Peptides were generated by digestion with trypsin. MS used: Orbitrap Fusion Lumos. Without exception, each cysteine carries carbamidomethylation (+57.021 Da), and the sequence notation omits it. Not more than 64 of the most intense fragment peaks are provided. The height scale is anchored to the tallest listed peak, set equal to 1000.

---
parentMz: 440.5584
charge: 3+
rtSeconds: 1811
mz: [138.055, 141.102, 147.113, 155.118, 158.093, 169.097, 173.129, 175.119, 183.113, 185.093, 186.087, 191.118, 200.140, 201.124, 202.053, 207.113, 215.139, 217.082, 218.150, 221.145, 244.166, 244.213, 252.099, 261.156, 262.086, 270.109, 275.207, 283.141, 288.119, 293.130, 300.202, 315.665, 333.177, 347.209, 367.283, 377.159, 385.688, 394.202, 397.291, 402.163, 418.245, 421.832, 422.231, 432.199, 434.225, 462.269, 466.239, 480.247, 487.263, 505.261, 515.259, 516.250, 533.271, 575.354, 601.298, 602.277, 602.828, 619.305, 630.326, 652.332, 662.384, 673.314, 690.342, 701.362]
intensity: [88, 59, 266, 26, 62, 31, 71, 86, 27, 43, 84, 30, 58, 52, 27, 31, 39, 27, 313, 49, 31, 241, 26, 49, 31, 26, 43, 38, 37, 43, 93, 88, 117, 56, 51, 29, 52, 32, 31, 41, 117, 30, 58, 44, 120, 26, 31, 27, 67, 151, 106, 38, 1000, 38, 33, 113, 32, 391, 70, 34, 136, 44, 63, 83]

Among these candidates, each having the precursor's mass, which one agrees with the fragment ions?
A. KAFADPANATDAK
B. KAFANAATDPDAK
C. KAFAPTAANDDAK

Pick A, KAFADPANATDAK. The b and y ion matches total 15 for A, 6 for B and 6 for C.

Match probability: 0.99
What each peak is: int PA-28 141.102, y1 147.113, int AN-28 158.093, int PA 169.097, b2-17 183.113, int AN 186.087, b2 200.140, y2-17 201.124, int TD 217.082, y2 218.150, int ATD-18 270.109, int PAN 283.141, int ATD 288.119, b6^2+ 315.665, y3 333.177, b3 347.209, y8-17^2+ 385.688, y8^2+ 394.202, int NATD 402.163, b4 418.245, y4 434.225, y5 505.261, b5-18 515.259, b5-17 516.250, b5 533.271, y6-18 601.298, y6-17 602.277, y6 619.305, b6 630.326, y7-17 673.314, y7 690.342, b7 701.362